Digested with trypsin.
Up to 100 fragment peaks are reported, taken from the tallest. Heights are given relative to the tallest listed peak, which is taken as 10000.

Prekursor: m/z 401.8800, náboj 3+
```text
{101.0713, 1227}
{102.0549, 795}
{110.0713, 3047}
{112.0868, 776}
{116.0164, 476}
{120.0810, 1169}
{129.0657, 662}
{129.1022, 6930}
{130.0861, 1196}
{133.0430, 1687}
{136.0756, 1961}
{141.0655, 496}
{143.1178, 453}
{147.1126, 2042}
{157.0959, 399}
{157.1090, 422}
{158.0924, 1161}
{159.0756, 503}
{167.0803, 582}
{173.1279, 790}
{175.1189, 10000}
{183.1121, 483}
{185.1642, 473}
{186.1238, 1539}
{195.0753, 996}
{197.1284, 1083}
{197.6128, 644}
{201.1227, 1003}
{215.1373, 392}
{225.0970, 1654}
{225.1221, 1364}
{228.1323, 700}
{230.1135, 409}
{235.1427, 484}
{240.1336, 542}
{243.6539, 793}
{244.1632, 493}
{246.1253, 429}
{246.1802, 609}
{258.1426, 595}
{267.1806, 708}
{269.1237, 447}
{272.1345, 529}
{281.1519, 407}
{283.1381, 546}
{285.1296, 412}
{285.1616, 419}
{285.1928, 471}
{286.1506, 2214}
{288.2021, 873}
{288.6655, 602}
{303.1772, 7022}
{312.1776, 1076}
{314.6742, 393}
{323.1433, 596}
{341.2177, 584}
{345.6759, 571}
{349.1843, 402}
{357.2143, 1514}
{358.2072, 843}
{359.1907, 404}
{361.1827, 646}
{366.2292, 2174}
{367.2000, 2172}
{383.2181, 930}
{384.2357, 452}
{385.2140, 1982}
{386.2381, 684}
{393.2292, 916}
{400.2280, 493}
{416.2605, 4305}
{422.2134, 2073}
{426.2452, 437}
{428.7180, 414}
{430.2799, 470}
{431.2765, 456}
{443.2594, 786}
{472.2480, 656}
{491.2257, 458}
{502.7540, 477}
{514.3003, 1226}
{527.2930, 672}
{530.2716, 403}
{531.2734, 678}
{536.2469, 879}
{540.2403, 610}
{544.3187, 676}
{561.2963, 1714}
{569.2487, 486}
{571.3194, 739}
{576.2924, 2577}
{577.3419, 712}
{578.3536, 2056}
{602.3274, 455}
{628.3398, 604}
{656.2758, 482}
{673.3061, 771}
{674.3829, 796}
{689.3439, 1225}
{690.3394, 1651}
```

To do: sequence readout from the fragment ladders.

Since the precursor at m/z 401.8800 has charge 3+, its neutral mass is 1202.618 Da.

From a start of water plus a proton (19.018), the y ions read from the C-terminal end:
y1 175.1189: +156.1011 = R
y2 303.1772: +128.0583 = Q
y3 416.2605: +113.0833 = L/I
y4 576.2924: +160.0319 = C(+57.02)
y5 690.3394: +114.0470 = N
Final y -> MH+: 513.29 = a stretch that the mass alone does not identify

Beginning at a proton (1.007), read the b ions from the N-terminus:
b2 186.1238: +185.1165 = tentatively G + K, order unknown
b3 285.1928: +99.0690 = V
b4 386.2381: +101.0453 = T
b5 443.2594: +57.0213 = G
b6 514.3003: +71.0409 = A
b7 628.3398: +114.0395 = N

Sequence with mass gaps: [185.1165 Da]VTGANC[+57.0215]LQR. Any L could be I.

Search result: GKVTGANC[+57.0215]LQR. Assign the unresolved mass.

185.1165 = GK (calculated 185.116)
Total: 1202.619 Da calculated, 1202.618 Da from the precursor.

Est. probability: 99%
Assignments: 101.0713 [immonium Q]; 112.0868 [immonium R-NH3]; 133.0430 [immonium C(cam)]; 157.1090 [y1-H2O]; 158.0924 [y1-NH3]; 175.1189 [y1]; 186.1238 [b2]; 230.1135 [internal TGA]; 240.1336 [internal VTG-H2O]; 258.1426 [internal VTG]; 267.1806 [b3-H2O]; 285.1928 [b3]; 286.1506 [y2-NH3]; 303.1772 [y2]; 314.6742 [b7(2+)]; 345.6759 [y5(2+)]; 386.2381 [b4]; 416.2605 [y3]; 443.2594 [b5]; 514.3003 [b6]; 576.2924 [y4]; 628.3398 [b7]; 673.3061 [y5-NH3]; 690.3394 [y5]